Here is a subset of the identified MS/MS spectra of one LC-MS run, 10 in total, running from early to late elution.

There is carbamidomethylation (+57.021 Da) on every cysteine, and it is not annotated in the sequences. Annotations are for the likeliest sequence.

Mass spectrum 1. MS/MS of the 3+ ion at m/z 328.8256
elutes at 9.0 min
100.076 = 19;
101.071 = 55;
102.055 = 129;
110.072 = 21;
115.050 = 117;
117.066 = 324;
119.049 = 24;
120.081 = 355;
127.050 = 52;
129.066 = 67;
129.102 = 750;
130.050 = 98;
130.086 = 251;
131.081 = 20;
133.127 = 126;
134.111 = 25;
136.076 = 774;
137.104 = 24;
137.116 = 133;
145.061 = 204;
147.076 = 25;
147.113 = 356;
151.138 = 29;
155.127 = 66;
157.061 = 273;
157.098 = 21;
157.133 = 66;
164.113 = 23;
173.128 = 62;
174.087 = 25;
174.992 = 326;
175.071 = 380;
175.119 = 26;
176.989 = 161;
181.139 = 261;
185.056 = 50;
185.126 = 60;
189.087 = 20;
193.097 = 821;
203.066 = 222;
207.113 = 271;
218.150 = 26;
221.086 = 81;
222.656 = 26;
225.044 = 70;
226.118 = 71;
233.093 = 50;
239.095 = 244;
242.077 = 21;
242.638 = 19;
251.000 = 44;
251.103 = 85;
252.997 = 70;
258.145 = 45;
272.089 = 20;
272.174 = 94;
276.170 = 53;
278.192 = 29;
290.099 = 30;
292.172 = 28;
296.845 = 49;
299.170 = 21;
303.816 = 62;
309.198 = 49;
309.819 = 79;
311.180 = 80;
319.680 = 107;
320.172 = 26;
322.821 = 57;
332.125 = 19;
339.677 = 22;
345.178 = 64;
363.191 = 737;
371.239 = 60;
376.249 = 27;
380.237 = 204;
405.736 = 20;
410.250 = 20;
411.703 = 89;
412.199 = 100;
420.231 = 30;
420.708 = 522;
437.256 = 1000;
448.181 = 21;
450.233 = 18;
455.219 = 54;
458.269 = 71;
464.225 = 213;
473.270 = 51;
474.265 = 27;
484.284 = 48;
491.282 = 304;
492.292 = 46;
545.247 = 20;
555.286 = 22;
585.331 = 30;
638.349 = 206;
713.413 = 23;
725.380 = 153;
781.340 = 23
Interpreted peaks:
147.113: y1
363.191: y3
491.282: y4
638.349: y5
319.680: y5^2
725.380: y6
420.708: y7^2
464.225: y8^2
309.819: y8^3
145.061: b2
129.102: y1-18
130.086: y1-17
258.145: y2-18
345.178: y3-18
473.270: y4-18
411.703: y7-18^2
412.199: y7-17^2
455.219: y8-18^2
127.050: b2-18
242.077: b3-18
117.066: a2
322.821: prec-18^3
272.089: internal-SDS-18
290.099: internal-SDS
450.233: internal-SFKS
102.055: immonium E
120.081: immonium F
Assignment: GSDSFKSEK (0.99)
Elemental formula: C41H65N11O17; Precursor mass error: -1.0 ppm; Share of listed intensity explained: 41%; Species: Homo sapiens; Order taken from the database: S7-E8

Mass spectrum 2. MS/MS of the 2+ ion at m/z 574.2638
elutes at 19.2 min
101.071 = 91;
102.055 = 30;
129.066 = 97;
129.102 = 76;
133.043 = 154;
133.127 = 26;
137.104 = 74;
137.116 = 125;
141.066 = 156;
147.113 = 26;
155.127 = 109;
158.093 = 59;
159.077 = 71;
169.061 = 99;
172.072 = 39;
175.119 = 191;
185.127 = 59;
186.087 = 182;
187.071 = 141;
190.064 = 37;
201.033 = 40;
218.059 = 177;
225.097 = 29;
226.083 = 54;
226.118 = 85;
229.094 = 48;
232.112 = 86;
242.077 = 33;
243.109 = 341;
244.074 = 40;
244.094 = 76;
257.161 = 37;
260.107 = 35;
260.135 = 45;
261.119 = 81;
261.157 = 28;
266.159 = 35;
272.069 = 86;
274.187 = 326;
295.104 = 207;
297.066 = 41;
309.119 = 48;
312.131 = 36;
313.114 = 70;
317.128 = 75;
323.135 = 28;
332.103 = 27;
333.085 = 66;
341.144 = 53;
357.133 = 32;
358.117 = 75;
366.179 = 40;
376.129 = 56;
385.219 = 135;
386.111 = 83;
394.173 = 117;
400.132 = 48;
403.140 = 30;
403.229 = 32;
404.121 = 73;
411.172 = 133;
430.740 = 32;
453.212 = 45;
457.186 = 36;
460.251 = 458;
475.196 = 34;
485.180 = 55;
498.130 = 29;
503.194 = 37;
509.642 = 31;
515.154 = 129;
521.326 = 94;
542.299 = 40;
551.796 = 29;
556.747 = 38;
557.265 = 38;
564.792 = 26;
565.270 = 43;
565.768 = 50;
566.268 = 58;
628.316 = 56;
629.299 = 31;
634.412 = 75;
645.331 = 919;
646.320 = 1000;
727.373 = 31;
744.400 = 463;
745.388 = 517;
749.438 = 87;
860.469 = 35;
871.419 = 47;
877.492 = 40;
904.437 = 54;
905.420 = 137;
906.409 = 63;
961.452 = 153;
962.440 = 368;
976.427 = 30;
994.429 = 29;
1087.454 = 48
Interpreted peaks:
175.119: y1
274.187: y2
403.229: y3
460.251: y4
646.320: y6
745.388: y7
905.420: y8
453.212: y8^2
962.440: y9
186.087: b2
243.109: b3
403.140: b4
257.161: y2-17
385.219: y3-18
557.265: y5-18
727.373: y7-18
169.061: b2-17
225.097: b3-18
226.083: b3-17
386.111: b4-17
485.180: b5-17
158.093: a2
159.077: internal-AN[Deamidated]-28
172.072: internal-NG
187.071: internal-AN[Deamidated]
190.064: internal-GC-28
218.059: internal-GC
232.112: internal-CV-28
244.094: internal-AN[Deamidated]G
260.107: internal-CV
317.128: internal-GCV
332.103: internal-NGC
102.055: immonium E
133.043: immonium C(cam)
Assignment: ANGCVAN[Deamidated]GEVR (0.90); or AN[Deamidated]GCVANGEVR (0.05)
Elemental formula: C44H74N16O18S; Precursor mass error: +3.7 ppm; Share of listed intensity explained: 49%; Species: Homo sapiens; Order taken from the database: A1-N2, A6-N7

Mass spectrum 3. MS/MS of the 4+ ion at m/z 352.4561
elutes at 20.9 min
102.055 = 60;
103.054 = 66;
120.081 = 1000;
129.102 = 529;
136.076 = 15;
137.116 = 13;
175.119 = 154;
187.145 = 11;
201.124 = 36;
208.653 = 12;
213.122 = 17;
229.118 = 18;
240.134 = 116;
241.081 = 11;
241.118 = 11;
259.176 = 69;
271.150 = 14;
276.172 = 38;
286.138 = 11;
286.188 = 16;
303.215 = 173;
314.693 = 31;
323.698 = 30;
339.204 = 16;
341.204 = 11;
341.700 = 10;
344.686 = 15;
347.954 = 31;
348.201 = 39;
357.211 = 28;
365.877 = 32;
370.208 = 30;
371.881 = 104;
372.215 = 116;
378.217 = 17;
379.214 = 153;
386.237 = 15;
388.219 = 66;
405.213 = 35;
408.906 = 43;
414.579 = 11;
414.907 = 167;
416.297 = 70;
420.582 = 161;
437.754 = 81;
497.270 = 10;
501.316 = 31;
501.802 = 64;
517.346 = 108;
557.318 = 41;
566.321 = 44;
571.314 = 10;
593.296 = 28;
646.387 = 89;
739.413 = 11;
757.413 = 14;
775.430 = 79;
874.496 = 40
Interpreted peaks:
175.119: y1
303.215: y2
416.297: y3
208.653: y3^2
517.346: y4
259.176: y4^2
646.387: y5
323.698: y5^2
775.430: y6
388.219: y6^2
874.496: y7
437.754: y7^2
501.802: y8^2
566.321: y9^2
420.582: y10^3
276.172: b2
405.213: b3
286.188: y2-17
314.693: y5-18^2
757.413: y6-18
379.214: y6-18^2
557.318: y9-18^2
347.954: prec-18^4
348.201: prec-17^4
201.124: internal-VE-28
229.118: internal-VE
339.204: internal-EKV-18
357.211: internal-EKV
386.237: internal-KEK
102.055: immonium E
120.081: immonium F
Assignment: FKEKVEETLKR (0.99)
Elemental formula: C63H107N17O19; Precursor mass error: +1.7 ppm; Share of listed intensity explained: 66%; Species: Homo sapiens; Order taken from the database: none

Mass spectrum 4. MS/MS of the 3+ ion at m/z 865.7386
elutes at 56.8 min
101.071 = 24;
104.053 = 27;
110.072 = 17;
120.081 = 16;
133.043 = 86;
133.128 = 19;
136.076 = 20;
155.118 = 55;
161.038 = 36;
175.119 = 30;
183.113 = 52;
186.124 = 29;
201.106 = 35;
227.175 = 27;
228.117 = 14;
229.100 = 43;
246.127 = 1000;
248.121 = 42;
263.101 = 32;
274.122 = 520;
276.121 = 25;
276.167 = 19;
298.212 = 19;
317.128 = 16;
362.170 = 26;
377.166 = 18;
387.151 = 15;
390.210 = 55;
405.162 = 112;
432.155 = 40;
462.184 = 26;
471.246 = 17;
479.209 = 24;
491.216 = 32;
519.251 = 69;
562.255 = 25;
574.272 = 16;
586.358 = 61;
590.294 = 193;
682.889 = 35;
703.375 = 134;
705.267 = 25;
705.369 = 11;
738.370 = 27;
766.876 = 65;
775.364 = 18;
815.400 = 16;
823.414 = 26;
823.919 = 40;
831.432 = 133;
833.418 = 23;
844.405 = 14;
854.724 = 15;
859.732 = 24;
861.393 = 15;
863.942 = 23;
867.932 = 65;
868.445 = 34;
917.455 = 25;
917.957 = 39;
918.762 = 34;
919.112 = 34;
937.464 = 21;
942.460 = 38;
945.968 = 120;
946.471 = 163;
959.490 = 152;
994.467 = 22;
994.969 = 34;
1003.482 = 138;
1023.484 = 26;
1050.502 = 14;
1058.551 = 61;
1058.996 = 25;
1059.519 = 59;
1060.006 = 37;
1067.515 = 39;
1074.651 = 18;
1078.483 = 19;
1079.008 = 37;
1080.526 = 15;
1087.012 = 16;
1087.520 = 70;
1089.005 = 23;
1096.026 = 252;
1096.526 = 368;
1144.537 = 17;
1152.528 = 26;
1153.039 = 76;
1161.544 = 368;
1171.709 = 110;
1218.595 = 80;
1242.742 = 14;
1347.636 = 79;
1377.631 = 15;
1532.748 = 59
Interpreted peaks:
175.119: y1
276.167: y2
390.210: y3
519.251: y4
590.294: y5
703.375: y6
831.432: y7
959.490: y8
1058.551: y9
1218.595: y10
1347.636: y11
738.370: y12^2
1532.748: y13
766.876: y13^2
823.414: y14^2
917.455: y16^2
945.968: y17^2
1003.482: y18^2
1067.515: y19^2
1096.026: y20^2
1161.544: y21^2
274.122: b2
405.162: b3
462.184: b4
705.267: b6
1377.631: b13
942.460: y8-17
471.246: y8-18^2
937.464: y17-17^2
994.969: y18-17^2
1058.996: y19-17^2
1087.012: y20-18^2
1087.520: y20-17^2
1152.528: y21-18^2
1153.039: y21-17^2
387.151: b3-18
994.467: b18-18^2
133.043: a1
246.127: a2
377.166: a3
859.732: prec-18^3
186.124: internal-GK
317.128: internal-MGQ
432.155: internal-MGQD
101.071: immonium Q
104.053: immonium M
823.919: y14^2 13C
917.957: y16^2 13C
946.471: y17^2 13C
1096.526: y20^2 13C
Assignment: CIMGQDGTSLGKECVQQLAENTR (0.99)
Elemental formula: C103H175N33O39S3; Precursor mass error: +2.0 ppm; Share of listed intensity explained: 79%; Species: Homo sapiens; Order taken from the database: C1-I2, T8-S9

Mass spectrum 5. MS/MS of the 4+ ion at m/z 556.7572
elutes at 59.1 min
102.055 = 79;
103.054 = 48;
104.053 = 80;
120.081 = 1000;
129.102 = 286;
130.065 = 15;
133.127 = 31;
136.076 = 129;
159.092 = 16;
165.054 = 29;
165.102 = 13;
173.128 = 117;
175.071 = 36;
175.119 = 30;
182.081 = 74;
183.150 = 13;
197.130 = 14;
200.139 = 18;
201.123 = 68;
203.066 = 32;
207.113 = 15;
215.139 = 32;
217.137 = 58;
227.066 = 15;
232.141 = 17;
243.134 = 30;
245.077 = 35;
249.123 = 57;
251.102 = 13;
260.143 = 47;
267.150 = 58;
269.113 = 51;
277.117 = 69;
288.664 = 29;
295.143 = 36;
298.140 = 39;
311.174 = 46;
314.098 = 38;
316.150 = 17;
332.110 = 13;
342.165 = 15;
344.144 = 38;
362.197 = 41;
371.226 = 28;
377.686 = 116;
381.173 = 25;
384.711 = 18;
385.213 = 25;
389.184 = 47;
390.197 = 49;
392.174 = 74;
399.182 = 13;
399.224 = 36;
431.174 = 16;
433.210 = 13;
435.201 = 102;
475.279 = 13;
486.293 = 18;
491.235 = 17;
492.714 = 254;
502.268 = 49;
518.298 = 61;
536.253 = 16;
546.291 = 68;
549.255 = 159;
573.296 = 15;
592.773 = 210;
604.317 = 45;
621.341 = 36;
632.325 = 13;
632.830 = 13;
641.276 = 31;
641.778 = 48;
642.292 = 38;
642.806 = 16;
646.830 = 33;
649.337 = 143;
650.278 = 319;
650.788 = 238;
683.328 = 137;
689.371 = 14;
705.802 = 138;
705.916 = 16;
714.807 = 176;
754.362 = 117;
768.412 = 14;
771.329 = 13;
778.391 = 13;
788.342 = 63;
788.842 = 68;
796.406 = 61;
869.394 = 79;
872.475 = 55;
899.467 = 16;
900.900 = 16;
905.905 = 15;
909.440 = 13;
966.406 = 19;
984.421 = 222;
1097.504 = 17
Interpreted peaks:
175.119: y1
232.141: y2
392.174: y3
683.328: y5
342.165: y5^2
754.362: y6
377.686: y6^2
869.394: y7
435.201: y7^2
984.421: y8
492.714: y8^2
1097.504: y9
549.255: y9^2
592.773: y10^2
714.807: y12^2
788.342: y13^2
260.143: b2
389.184: b3
502.268: b4
649.337: b5
796.406: b6
966.406: y8-18
641.276: y11-18^2
641.778: y11-17^2
705.802: y12-18^2
778.391: b6-18
390.197: b6-17^2
621.341: a5
768.412: a6
173.128: internal-SI-28
175.071: internal-DS-28
200.139: internal-AK
201.123: internal-SI
203.066: internal-DS
215.139: internal-EL-28
227.066: internal-ED-18
243.134: internal-EL
245.077: internal-ED
249.123: internal-FE-28
267.150: internal-FF-28
277.117: internal-FE
295.143: internal-FF
298.140: internal-DSI-18
314.098: internal-EDS-18
316.150: internal-DSI
332.110: internal-EDS
344.144: internal-IDD
371.226: internal-KEL
431.174: internal-DSID
518.298: internal-KELF
102.055: immonium E
104.053: immonium M
120.081: immonium F
136.076: immonium Y
788.842: y13^2 13C
Assignment: MKELFFEDSIDDAKYCGR (0.99)
Elemental formula: C97H146N24O32S2; Precursor mass error: +0.9 ppm; Share of listed intensity explained: 71%; Species: Homo sapiens; Order taken from the database: M1-K2, E7-D8, K14-Y15

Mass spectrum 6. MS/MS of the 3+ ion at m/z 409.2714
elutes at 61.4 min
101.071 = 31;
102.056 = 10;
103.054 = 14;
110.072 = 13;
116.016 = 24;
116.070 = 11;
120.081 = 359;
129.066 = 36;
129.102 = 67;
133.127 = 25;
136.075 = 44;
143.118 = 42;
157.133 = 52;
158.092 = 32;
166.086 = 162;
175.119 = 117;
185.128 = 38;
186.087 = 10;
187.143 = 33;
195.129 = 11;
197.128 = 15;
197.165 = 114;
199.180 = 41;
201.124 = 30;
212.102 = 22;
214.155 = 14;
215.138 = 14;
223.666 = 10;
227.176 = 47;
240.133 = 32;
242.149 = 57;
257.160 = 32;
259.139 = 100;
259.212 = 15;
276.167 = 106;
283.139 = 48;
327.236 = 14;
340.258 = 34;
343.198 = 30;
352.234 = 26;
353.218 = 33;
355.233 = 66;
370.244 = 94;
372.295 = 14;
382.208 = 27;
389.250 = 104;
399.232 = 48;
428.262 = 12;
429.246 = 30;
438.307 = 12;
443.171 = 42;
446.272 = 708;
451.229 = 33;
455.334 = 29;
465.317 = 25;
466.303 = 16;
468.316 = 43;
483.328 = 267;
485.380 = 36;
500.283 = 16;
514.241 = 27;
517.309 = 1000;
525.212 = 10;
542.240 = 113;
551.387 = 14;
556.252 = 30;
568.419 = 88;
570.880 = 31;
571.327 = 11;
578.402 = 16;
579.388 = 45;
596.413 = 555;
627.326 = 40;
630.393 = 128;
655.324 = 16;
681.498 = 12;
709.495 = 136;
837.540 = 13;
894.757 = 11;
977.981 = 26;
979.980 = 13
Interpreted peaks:
175.119: y1
276.167: y2
389.250: y3
195.129: y3^2
446.272: y4
517.309: y5
630.393: y6
257.160: b2
370.244: b3
483.328: b4
596.413: b5
709.495: b6
158.092: y1-17
259.139: y2-17
428.262: y4-18
429.246: y4-17
500.283: y5-17
240.133: b2-17
120.081: b2-18^2
352.234: b3-18
353.218: b3-17
465.317: b4-18
466.303: b4-17
578.402: b5-18
579.388: b5-17
455.334: a4
568.419: a5
681.498: a6
129.066: internal-AG
157.133: internal-IA-28
185.128: internal-IA
187.143: internal-LT-28
197.128: internal-LT-18
199.180: internal-LL-28
214.155: internal-QL-28
215.138: internal-LT
227.176: internal-LL
242.149: internal-QL
340.258: internal-LLL
343.198: internal-AGLT
355.233: internal-QLL
468.316: internal-QLLL
101.071: immonium Q
Assignment: KQLLLIAGLTR (0.99)
Elemental formula: C56H104N16O14; Precursor mass error: +0.5 ppm; Share of listed intensity explained: 79%; Species: Homo sapiens; Order taken from the database: K1-Q2

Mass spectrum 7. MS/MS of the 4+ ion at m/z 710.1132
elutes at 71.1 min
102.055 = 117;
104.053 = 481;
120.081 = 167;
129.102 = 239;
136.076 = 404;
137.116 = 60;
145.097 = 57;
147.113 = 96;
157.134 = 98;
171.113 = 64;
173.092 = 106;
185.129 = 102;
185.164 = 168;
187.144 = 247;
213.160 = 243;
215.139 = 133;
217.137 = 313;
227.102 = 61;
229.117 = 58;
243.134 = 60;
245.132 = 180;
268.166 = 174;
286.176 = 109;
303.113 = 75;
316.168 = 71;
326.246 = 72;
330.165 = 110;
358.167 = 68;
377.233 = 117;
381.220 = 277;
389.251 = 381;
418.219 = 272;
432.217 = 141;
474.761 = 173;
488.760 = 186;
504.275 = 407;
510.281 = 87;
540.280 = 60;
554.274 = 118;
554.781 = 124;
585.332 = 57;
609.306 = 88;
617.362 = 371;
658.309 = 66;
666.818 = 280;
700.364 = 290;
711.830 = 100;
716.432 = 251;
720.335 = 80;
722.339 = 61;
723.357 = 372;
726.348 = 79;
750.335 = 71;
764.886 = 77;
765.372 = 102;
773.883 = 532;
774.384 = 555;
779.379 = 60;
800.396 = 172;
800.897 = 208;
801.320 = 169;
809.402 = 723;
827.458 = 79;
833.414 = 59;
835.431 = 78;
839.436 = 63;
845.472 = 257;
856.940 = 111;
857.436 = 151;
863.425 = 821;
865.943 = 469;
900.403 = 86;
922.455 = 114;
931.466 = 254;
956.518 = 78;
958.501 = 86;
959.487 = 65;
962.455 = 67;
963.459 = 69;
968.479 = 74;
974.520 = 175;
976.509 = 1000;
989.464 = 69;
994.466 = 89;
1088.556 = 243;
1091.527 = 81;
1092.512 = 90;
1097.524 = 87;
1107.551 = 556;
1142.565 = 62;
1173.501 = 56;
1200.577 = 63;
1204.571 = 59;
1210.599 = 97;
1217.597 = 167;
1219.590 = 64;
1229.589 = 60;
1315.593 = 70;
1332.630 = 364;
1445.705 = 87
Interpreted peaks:
147.113: y1
389.251: y4
504.275: y5
617.362: y6
716.432: y7
845.472: y8
974.520: y9
1088.556: y10
1217.597: y11
609.306: y11^2
1332.630: y12
666.818: y12^2
1445.705: y13
723.357: y13^2
773.883: y14^2
809.402: y15^2
865.943: y16^2
931.466: y17^2
171.113: b2
585.332: b6
700.364: b7
863.425: b8
432.217: b8^2
976.509: b9
488.760: b9^2
1107.551: b10
554.274: b10^2
129.102: y1-18
827.458: y8-18
1200.577: y11-17
1315.593: y12-17
658.309: y12-17^2
764.886: y14-18^2
765.372: y14-17^2
800.396: y15-18^2
800.897: y15-17^2
856.940: y16-18^2
857.436: y16-17^2
922.455: y17-18^2
958.501: b9-18
959.487: b9-17
835.431: a8
145.097: internal-AT-28
157.134: internal-LA-28
173.092: internal-AT
185.129: internal-LA
187.144: internal-TL-28
215.139: internal-TL
217.137: internal-LM-28
229.117: internal-LD
245.132: internal-LM
268.166: internal-LAT-18
286.176: internal-LAT
316.168: internal-MLA
330.165: internal-TLD
102.055: immonium E
104.053: immonium M
136.076: immonium Y
554.781: b10^2 13C
774.384: y14^2 13C
Assignment: LGGTKQDYLMLATLDENEEVIDGGKK (0.99)
Elemental formula: C122H201N31O44S; Precursor mass error: +2.6 ppm; Share of listed intensity explained: 78%; Species: Homo sapiens; Order taken from the database: L1-G2, G3-Q6, G23-K25
Likely co-fragmented peptide: VLLEELTDPTMR/2 at m/z 708.87, with b2 213.160, b3 326.246, y6 720.335, y7 833.414, y8 962.455

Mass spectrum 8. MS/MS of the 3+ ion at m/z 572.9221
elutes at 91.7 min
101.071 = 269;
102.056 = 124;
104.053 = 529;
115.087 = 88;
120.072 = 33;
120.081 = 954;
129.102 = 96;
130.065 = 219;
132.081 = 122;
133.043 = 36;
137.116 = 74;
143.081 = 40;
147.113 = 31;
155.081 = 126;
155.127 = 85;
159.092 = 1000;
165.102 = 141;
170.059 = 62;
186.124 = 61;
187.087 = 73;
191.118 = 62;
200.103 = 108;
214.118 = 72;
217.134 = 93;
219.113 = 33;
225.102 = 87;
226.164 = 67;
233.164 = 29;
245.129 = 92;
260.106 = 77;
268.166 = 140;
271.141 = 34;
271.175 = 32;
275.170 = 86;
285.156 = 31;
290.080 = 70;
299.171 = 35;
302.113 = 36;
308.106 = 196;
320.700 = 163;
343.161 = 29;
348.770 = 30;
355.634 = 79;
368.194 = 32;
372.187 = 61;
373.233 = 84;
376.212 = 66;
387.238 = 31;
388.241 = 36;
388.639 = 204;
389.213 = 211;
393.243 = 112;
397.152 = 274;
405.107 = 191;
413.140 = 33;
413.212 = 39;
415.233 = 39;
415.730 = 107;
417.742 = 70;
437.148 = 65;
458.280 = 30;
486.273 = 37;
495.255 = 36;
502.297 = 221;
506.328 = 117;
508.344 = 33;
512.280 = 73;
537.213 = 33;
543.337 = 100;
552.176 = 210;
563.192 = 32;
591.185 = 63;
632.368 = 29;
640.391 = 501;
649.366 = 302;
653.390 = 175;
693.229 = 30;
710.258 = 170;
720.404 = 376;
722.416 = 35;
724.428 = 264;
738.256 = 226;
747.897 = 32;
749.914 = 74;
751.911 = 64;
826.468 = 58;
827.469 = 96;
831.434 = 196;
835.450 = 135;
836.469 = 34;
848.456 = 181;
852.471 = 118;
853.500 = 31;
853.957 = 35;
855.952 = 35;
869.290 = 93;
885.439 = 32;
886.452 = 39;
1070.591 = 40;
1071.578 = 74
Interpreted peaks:
147.113: y1
275.170: y3
389.213: y4
502.297: y5
649.366: y6
720.404: y7
848.456: y8
308.106: b2
437.148: b3
552.176: b4
738.256: b5
869.290: b6
129.102: y1-18
372.187: y4-17
831.434: y8-17
710.258: a5
191.118: internal-AF-28
200.103: internal-QA
219.113: internal-AF
260.106: internal-MQ
285.156: internal-LNG
290.080: internal-CE
302.113: internal-DW
405.107: internal-CED
591.185: internal-CEDW
101.071: immonium Q
102.056: immonium E
104.053: immonium M
120.081: immonium F
133.043: immonium C(cam)
159.092: immonium W
Assignment: FCEDWMQAFLNGAK (0.99)
Elemental formula: C77H109N19O22S2; Precursor mass error: +0.5 ppm; Share of listed intensity explained: 53%; Species: Homo sapiens; Order taken from the database: F1-C2, G12-A13

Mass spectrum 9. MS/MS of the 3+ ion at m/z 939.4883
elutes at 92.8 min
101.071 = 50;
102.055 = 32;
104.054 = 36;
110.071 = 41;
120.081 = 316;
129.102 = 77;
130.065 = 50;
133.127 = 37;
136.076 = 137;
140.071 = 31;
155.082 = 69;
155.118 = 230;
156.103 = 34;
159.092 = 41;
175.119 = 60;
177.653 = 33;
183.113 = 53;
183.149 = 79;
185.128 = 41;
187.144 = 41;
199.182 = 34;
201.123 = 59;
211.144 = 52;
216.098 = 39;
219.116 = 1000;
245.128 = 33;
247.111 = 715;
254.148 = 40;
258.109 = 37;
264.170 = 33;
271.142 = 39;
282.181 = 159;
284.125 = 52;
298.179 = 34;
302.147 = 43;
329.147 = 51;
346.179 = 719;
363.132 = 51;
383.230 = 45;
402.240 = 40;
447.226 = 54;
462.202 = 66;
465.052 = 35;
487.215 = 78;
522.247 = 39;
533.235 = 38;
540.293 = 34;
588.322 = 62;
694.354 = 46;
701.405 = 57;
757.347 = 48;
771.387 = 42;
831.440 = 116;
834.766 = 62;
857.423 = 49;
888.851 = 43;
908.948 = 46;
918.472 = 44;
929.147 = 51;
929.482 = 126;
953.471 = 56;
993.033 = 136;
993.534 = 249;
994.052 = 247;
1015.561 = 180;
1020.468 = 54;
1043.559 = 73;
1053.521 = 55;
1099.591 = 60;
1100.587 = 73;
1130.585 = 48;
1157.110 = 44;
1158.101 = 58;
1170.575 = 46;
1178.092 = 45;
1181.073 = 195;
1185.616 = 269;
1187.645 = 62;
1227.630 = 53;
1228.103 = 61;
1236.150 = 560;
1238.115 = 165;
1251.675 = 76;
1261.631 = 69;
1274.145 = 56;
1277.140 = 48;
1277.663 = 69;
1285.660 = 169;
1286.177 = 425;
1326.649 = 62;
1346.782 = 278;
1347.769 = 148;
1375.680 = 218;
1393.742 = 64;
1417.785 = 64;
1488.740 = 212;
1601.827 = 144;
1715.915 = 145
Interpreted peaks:
175.119: y1
402.240: y3
588.322: y4
701.405: y5
1015.561: y8
1130.585: y9
1261.631: y10
1375.680: y11
1488.740: y12
1601.827: y13
993.033: y17^2
1099.591: y19^2
1157.110: y20^2
1185.616: y21^2
1236.150: y22^2
1285.660: y23^2
247.111: b2
346.179: b3
447.226: b4
1227.630: y22-17^2
1277.140: y23-17^2
183.113: b2-64
282.181: b3-64
383.230: b4-64
219.116: a2
201.123: internal-VT
329.147: internal-DNV
102.055: immonium E
104.054: immonium M
159.092: immonium W
993.534: y17^2 13C
Assignment: M[Oxidation]VVTGDNVGNVILLNMDGKELWNLR (0.99)
Elemental formula: C122H202N34O38S2; Precursor mass error: +2.5 ppm; Share of listed intensity explained: 52%; Species: Homo sapiens; Order taken from the database: M1-V2, N7-V8, G9-I12, G18-E20, N23-L24

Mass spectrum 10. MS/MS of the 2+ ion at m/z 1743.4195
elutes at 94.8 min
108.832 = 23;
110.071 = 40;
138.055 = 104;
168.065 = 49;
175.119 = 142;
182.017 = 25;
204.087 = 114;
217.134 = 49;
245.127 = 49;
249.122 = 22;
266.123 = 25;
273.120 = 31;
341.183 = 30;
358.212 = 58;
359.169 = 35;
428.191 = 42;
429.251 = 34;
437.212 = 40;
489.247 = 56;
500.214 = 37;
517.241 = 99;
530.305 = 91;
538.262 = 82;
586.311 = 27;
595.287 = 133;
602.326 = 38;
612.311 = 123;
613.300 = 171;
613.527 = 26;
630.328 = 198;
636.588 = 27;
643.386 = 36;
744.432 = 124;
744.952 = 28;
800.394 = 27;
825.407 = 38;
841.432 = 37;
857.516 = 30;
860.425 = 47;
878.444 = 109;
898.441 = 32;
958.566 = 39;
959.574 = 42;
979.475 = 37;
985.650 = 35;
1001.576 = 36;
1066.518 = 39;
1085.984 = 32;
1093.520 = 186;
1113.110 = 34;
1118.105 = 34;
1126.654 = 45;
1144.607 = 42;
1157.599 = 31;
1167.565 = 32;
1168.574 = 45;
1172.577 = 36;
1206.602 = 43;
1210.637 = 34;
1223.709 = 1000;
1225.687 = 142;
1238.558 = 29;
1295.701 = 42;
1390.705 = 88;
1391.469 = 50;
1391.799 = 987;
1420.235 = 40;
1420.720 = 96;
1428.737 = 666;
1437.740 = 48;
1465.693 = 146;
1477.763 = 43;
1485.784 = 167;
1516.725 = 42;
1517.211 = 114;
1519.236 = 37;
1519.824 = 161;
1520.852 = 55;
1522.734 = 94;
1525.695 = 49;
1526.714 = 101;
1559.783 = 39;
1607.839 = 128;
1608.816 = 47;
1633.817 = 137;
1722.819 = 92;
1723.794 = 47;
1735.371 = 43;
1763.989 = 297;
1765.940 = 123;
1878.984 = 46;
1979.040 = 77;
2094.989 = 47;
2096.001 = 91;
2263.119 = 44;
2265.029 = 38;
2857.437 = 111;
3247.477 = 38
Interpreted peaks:
175.119: y1
530.305: y4
643.386: y5
744.432: y6
857.516: y7
958.566: y8
1126.654: y10
1223.709: y11
1391.799: y13
1763.989: y16
1979.040: y18
1210.637: y23^2
1428.737: y29^2
273.120: b3
517.241: b5
630.328: b6
841.432: b9
898.441: b10
1066.518: b12
1167.565: b13
1608.816: b18
1722.819: b19
2094.989: b22
2263.119: b24
1420.235: y29-17^2
500.214: b5-17
612.311: b6-18
613.300: b6-17
1206.602: b14-18
245.127: a3
489.247: a5
602.326: a6
341.183: internal-GPSV
358.212: internal-PFL
359.169: internal-NPF
437.212: internal-PGGGPA
959.574: y8 13C
1168.574: b13 13C
2096.001: b22 13C
Assignment: ASNPFLPGGGPATGPSVTNPFQPAPPATLTLNQLR (0.99)
Elemental formula: C157H245N43O47; Precursor mass error: +4.1 ppm; Share of listed intensity explained: 57%; Species: Homo sapiens; Order taken from the database: A1-N3, P4-F5, P7-G9, P11-A12, G14-V17, P20-Q22, P23-A24, P26-A27, N32-L34

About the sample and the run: Organism of origin: Homo sapiens. The sample: extract: whole proteome; method: triplex SILAC (light/medium/heavy), basic reversed-phase fractionation, Q Exactive; silac mix: light lenalidomide 1 uM, medium lenalidomide 10 uM, heavy DMSO; fraction: 04. Enzyme used for proteolysis: trypsin. The experiment used HCD for fragmentation.